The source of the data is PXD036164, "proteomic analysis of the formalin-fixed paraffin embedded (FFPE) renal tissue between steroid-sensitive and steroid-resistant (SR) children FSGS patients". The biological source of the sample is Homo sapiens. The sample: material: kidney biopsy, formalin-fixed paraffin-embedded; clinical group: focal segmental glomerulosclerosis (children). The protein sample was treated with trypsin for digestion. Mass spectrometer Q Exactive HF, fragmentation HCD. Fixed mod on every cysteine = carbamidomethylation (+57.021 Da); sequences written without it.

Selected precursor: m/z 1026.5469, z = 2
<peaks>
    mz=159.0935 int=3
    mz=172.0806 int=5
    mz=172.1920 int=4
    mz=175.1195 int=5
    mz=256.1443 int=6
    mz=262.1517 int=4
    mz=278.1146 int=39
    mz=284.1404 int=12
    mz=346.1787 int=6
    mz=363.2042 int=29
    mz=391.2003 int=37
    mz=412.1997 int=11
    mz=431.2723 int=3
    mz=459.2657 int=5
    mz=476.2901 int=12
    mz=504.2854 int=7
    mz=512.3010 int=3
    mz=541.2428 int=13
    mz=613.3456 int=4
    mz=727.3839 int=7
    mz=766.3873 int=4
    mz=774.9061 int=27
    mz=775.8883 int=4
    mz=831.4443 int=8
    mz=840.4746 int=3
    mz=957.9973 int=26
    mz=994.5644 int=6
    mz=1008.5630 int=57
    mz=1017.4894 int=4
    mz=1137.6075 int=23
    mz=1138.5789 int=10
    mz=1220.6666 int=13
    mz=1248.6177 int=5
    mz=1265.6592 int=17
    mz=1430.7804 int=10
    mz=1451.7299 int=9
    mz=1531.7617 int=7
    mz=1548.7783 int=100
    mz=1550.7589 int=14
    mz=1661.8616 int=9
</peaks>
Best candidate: GGYILPWQEPALNTHLSR (prob. 99%)
Modified residues: none
Chemical formula: C94H142N26O26
Intensity explained: 81%
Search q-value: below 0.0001
From protein: Maltase-glucoamylase (MGAM, O43451)
Order not shown by the fragments: G1-Y3, P10-A11, H15-L16
Interpreted peaks:
<peaks>
    mz=159.0935 int=3 = Imm-W
    mz=172.0806 int=5 = unassigned
    mz=172.1920 int=4 = unassigned
    mz=175.1195 int=5 = y1
    mz=256.1443 int=6 = PW-CO internal
    mz=262.1517 int=4 = y2
    mz=278.1146 int=39 = b3
    mz=284.1404 int=12 = PW internal
    mz=346.1787 int=6 = unassigned
    mz=363.2042 int=29 = a4
    mz=391.2003 int=37 = b4
    mz=412.1997 int=11 = PWQ internal
    mz=431.2723 int=3 = unassigned
    mz=459.2657 int=5 = unassigned
    mz=476.2901 int=12 = a5
    mz=504.2854 int=7 = b5
    mz=512.3010 int=3 = y4
    mz=541.2428 int=13 = PWQE internal
    mz=613.3456 int=4 = y5
    mz=727.3839 int=7 = y6
    mz=766.3873 int=4 = y13-NH3++
    mz=774.9061 int=27 = y13++
    mz=775.8883 int=4 = unassigned
    mz=831.4443 int=8 = y14++
    mz=840.4746 int=3 = y7
    mz=957.9973 int=26 = unassigned
    mz=994.5644 int=6 = unassigned
    mz=1008.5630 int=57 = y9
    mz=1017.4894 int=4 = unassigned
    mz=1137.6075 int=23 = y10
    mz=1138.5789 int=10 = unassigned
    mz=1220.6666 int=13 = unassigned
    mz=1248.6177 int=5 = y11-NH3
    mz=1265.6592 int=17 = y11
    mz=1430.7804 int=10 = unassigned
    mz=1451.7299 int=9 = y12
    mz=1531.7617 int=7 = y13-NH3
    mz=1548.7783 int=100 = y13
    mz=1550.7589 int=14 = unassigned
    mz=1661.8616 int=9 = y14
</peaks>